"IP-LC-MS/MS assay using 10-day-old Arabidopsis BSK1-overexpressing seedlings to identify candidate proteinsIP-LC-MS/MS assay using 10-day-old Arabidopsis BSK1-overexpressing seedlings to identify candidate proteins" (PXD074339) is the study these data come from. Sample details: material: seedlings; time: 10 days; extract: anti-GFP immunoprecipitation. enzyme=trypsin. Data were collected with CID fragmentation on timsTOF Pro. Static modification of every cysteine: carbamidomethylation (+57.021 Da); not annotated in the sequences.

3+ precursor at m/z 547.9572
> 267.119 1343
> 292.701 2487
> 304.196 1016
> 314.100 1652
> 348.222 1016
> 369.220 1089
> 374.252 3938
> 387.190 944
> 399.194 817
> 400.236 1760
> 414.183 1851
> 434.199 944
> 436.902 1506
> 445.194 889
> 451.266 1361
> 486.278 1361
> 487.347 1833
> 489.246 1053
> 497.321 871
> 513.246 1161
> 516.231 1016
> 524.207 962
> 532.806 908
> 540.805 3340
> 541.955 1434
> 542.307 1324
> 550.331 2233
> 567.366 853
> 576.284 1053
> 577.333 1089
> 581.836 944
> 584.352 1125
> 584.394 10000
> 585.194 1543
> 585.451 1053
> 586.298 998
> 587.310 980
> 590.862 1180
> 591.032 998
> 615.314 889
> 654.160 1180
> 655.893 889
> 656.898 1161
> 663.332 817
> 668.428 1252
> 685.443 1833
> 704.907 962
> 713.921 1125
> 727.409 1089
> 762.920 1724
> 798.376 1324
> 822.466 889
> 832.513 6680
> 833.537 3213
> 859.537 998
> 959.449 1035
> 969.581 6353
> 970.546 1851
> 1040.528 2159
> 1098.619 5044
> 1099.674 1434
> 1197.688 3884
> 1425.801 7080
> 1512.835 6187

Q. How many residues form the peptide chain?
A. A total of 14 residues.

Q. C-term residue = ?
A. Arginine (R)

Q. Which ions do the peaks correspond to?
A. y3 = 374.252, y5 = 584.394, y5++ = 292.701, y6 = 685.443, y7 = 832.513, y8 = 969.581, y9 = 1098.619, y10 = 1197.688, y11++ = 655.893, y12 = 1425.801, y13 = 1512.835, b4 = 445.194, y5-NH3 = 567.366, y9-H2O++ = 540.805, b3-H2O = 314.100, prec-H2O+++ = 541.955, internal EHF = 414.183

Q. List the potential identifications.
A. ESDLVEHFTPLAKR 0.99

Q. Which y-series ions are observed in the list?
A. y3, y5, y6, y7, y8, y9, y10, y11, y12 and y13.

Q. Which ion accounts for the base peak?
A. At m/z 584.394: y5, corresponding to the last 5 residues (PLAKR), charge 1+.